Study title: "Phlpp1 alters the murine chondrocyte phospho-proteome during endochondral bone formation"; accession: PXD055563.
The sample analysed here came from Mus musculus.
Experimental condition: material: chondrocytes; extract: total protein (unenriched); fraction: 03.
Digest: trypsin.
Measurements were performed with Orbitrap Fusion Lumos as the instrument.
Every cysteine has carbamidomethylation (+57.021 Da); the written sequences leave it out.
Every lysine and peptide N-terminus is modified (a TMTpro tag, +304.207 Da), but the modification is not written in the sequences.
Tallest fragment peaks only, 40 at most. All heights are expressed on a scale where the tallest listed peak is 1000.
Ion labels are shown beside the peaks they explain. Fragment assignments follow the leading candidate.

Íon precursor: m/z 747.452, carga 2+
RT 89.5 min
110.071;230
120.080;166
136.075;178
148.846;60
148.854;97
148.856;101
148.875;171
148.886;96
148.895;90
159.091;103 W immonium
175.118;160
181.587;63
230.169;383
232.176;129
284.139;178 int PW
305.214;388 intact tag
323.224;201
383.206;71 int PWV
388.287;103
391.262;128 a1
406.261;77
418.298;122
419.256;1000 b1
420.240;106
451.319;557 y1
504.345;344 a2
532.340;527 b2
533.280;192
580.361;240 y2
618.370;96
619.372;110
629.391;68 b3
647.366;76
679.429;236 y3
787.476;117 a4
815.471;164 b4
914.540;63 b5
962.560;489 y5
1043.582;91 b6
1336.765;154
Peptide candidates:
1. NLPWVEK, probability 0.99
Chemical formula: C58[13C]14H114N12[15N]4O17
Calculated monoisotopic mass: 1492.8899 Da
Share of listed intensity explained: 60%
Protein match: Replication factor C subunit 5 (Rfc5, Q9D0F6)
Species: Mus musculus
Neutral mass: 1492.889 Da
Residues the ladder does not order: none